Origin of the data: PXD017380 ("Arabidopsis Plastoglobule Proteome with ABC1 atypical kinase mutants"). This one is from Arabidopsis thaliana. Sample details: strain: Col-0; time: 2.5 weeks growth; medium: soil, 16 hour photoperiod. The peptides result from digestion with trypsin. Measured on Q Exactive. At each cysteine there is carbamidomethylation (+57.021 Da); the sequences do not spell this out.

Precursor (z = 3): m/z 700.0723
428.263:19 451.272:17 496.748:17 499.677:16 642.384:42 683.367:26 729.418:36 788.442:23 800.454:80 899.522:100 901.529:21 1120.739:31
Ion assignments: 642.38 y6, 729.42 y7, 800.45 y8, 899.52 y9, 788.44 b9
Ranked matches:
* ALVGGFSGVIAQVVASPADLVK, probability 90%
Elemental formula: C96H160N24O28
Monoisotopic mass: 2097.1834 Da
Precursor error: +5.6 ppm
Explained intensity: 66%
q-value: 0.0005